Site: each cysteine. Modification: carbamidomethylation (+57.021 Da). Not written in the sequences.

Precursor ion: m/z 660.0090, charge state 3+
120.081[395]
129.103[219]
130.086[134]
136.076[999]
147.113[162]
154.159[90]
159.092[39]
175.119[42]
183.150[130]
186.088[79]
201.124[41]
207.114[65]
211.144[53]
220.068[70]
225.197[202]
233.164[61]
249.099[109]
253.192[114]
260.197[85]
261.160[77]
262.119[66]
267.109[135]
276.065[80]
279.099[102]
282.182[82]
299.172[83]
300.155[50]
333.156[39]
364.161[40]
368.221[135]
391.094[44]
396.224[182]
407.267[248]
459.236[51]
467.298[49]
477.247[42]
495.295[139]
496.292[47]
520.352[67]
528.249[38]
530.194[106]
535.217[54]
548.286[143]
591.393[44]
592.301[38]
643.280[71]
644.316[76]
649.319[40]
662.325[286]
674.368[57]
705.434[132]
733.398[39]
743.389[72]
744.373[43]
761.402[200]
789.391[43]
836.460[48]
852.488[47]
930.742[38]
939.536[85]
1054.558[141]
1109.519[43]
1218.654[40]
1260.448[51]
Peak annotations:
147.113: y1
260.197: y2
407.267: y3
520.352: y4
591.393: y5
705.434: y6
852.488: y7
939.536: y8
1054.558: y9
267.109: b2
364.161: b3
477.247: b4
548.286: b5
662.325: b6
761.402: b7
129.103: y1-H2O
130.086: y1-NH3
249.099: b2-H2O
459.236: b4-H2O
644.316: b6-H2O
743.389: b7-H2O
744.373: b7-NH3
733.398: a7
183.150: int. PL-CO
186.088: int. AN
211.144: int. PL
233.164: int. IF-CO
261.160: int. IF
262.119: int. FN
279.099: int. YD
282.182: int. PLA
299.172: int. LAN
333.156: int. FNA
396.224: int. PLAN
495.295: int. PLANV
120.081: F immonium
136.076: Y immonium
Peptide candidates:
1) EHPLANVYDSFNAIFIK [99%]
Theoretical neutral mass: 1976.9996 Da | Share of listed intensity explained: 75% | Cleavages seen: 15 of 16 | Precursor neutral mass: 1977.005 Da | Residues the ladder does not order: E1-H2

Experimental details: Sample conditions: organism: Clostridium kluyveri-dominated enrichment culture; material: cell pellet; medium: mineral medium. enzyme=trypsin. MS instrument: Q Exactive | fragmentation: HCD.